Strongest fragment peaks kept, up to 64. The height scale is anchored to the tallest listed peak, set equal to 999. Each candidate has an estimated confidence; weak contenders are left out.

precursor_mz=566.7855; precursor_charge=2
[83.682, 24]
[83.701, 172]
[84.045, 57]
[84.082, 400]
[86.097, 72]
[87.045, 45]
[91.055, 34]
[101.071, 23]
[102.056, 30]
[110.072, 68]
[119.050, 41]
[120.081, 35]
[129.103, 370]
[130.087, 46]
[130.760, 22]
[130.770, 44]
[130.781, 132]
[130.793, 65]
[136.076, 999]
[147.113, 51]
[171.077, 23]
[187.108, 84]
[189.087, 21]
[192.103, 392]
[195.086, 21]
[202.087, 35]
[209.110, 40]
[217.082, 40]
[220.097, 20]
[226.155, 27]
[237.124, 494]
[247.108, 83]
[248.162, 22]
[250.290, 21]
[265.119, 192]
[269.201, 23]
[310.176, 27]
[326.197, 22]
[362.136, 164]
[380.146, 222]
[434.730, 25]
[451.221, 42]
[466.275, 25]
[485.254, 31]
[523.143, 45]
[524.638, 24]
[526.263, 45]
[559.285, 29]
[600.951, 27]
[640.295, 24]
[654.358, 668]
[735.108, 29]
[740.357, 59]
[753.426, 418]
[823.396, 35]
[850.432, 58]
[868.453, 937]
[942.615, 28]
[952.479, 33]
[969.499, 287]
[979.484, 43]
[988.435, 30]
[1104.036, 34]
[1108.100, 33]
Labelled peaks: 84.082 imm. K-NH3; 129.103 y1-H2O; 130.087 y1-NH3; 136.076 imm. Y; 147.113 y1; 171.077 int(ST-H2O); 187.108 int(VS); 189.087 int(ST); 217.082 int(TD); 237.124 a2; 247.108 b2-H2O; 265.119 b2; 310.176 y2; 362.136 b3-H2O; 380.146 b3; 434.730 y7++; 466.275 y3; 485.254 y8++; 654.358 y5; 753.426 y6; 823.396 b7; 868.453 y7; 952.479 y8-NH3; 969.499 y8
Leading candidate: YTDVSTRYK, probability 99%
Mass error: +0.4 ppm
Intensity explained: 74%
Source protein: Thioredoxin-related transmembrane protein 2 (TMX2, Q9Y320)
Species: Homo sapiens
Neutral mass: 1131.556 Da
Residues whose order the peaks leave open: S5-T6

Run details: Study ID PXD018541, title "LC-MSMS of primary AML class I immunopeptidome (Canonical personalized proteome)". Sample from Homo sapiens. Which protease was used? None; the peptides were measured undigested. MS used: Q Exactive HF.